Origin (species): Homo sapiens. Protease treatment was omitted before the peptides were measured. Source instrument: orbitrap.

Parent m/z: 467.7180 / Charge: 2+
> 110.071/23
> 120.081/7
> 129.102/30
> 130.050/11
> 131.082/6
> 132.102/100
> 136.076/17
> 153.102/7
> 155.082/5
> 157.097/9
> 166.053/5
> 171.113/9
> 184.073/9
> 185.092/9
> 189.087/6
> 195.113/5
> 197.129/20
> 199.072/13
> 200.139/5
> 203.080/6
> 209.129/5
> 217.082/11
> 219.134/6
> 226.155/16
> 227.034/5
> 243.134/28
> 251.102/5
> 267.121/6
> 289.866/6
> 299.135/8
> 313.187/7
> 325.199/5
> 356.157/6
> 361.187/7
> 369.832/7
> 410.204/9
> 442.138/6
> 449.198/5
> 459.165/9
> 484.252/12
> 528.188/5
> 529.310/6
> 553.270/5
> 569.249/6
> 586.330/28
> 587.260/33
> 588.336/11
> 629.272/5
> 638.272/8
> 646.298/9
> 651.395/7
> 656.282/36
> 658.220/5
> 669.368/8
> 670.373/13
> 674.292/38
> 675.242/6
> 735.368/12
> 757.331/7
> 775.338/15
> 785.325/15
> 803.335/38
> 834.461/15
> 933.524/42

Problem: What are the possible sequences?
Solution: KPSNGCSEL
ID confidence: almost certain
Competing matches: n/a

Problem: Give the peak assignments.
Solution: 132.102: y_1 | 226.155: b_2 | 313.187: b_3 | 484.252: b_5 | 587.260: b_6 | 674.292: b_7 | 803.335: b_8 | 243.134: y_2-H2O | 209.129: b_2-NH3 | 410.204: b_4-NH3 | 569.249: b_6-H2O | 656.282: b_7-H2O | 785.325: b_8-H2O | 646.298: a_7 | 775.338: a_8 | 157.097: PS-CO internal | 185.092: PS internal | 189.087: SE-CO internal | 199.072: SE-H2O internal | 217.082: SE internal | 299.135: PSN internal | 356.157: PSNG internal | 459.165: PSNGC internal

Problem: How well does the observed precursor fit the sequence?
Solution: The computed m/z is 467.7186; the error is therefore -1.2 ppm.